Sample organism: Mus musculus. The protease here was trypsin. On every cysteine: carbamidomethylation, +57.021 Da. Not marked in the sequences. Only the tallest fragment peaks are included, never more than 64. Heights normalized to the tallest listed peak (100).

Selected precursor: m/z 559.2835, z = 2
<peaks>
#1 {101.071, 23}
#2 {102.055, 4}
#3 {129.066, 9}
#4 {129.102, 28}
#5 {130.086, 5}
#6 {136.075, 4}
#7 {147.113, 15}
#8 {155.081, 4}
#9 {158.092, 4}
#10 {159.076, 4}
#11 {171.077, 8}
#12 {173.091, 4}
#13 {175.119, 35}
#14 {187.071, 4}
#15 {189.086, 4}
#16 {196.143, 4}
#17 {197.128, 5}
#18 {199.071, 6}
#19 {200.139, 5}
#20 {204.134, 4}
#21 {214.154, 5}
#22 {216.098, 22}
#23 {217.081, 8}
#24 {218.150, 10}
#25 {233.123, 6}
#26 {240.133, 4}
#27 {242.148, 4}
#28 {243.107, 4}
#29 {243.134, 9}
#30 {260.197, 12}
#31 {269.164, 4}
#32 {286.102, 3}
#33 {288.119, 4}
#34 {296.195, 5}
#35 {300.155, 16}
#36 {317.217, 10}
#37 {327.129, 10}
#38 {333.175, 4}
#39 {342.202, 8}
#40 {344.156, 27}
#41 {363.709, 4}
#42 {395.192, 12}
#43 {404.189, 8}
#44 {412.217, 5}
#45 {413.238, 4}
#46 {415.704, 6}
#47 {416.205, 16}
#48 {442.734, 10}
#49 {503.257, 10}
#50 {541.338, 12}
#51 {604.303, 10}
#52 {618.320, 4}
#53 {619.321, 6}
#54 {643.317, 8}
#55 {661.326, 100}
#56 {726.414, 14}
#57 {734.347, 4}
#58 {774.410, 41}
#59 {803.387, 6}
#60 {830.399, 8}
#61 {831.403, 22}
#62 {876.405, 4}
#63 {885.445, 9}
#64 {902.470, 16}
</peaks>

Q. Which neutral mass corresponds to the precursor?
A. 1116.552 Da, calculated as (m/z − 1.00728) × 2.

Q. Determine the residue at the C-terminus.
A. R = arginine.

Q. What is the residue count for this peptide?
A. Its length is 10 residues.

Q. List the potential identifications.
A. TNQIGTVNDR (secure, 99%)

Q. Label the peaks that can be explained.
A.
m/z 661.326: y6
m/z 774.410: y7
m/z 175.119: y1
m/z 344.156: b3
m/z 101.071: imm Q
m/z 216.098: b2
m/z 902.470: y8
m/z 503.257: y4
m/z 327.129: b3-NH3
m/z 604.303: y5
m/z 442.734: y8-H2O++
m/z 885.445: y8-NH3
m/z 404.189: y3
m/z 643.317: y6-H2O
m/z 199.071: b2-NH3
m/z 214.154: internal-QI-CO
m/z 159.076: internal-GT
m/z 158.092: y1-NH3
m/z 242.148: internal-QI
m/z 243.107: internal-NQ

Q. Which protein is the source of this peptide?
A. IST1 homolog (Ist1, Q9CX00), residues 138 to 147.

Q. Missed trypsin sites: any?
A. Count: 0.

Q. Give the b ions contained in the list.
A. b2 and b3.

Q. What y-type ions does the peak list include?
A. y1, y3, y4, y5, y6, y7 and y8.